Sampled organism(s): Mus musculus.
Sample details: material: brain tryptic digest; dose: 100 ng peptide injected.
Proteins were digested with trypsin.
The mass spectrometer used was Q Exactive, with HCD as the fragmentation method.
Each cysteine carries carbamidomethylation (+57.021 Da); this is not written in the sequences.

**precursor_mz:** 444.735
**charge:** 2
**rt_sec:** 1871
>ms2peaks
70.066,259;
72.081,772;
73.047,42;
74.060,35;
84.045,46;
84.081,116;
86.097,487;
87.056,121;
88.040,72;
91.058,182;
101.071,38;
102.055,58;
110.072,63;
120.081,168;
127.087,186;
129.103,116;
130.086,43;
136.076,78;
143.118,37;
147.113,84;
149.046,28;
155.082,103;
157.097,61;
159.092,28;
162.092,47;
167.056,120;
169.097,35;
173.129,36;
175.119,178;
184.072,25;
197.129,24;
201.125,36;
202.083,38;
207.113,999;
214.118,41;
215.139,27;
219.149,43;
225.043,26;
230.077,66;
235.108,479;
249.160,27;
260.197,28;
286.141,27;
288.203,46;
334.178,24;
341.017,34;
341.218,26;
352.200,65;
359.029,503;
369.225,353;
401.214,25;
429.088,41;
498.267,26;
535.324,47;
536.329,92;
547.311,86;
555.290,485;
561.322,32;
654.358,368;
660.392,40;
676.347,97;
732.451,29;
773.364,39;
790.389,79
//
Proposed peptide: SFVGEPPR [99%]
Theoretical neutral mass: 887.4501 Da
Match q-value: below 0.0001
Protein: Intercellular adhesion molecule 5 (Icam5, Q60625)
Taxon: Mus musculus
Observed mass: 887.455 Da
Order not shown by the fragments: none
Ion assignments: 175.119 -> y1; 369.225 -> y3; 498.267 -> y4; 555.290 -> y5; 654.358 -> y6; 401.214 -> y7^2+; 235.108 -> b2; 334.178 -> b3; 352.200 -> y3-NH3; 207.113 -> a2; 129.103 -> int(VG-CO); 157.097 -> int(VG); 286.141 -> int(VGE); 70.066 -> immonium P; 72.081 -> immonium V; 84.045 -> immonium E-H2O; 102.055 -> immonium E; 120.081 -> immonium F